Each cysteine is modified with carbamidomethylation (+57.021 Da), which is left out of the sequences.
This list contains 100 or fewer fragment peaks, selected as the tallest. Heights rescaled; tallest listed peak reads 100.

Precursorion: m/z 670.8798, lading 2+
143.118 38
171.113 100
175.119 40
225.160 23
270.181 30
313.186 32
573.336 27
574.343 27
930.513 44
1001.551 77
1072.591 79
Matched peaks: 175.119: y1 +R; 573.336: y5; 171.113: b2 +VA; 270.181: b3 +V; 143.118: a2; 313.186: internal-AVAA
First choice: VAVAAGALDGLLDR
Confidence in the match: very likely, 90%
Theoretical neutral mass: 1339.7460 Da; Precursor error: -0.7 ppm; Share of listed intensity explained: 52%; Protein: Glycine cleavage system protein GcvH (gcvH, A0ACD4B2L7); Protein positions: 103-116; Precursor neutral mass: 1339.745 Da; Order not fixed by the main ion series: V1-A2, A4-D9, G10-D13

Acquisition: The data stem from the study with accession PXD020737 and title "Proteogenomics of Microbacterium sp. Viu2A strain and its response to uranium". This one is from Microbacterium sp. Sample details: strain: Viu2A. The protease here was trypsin. Mass spectrometer: Q Exactive HF.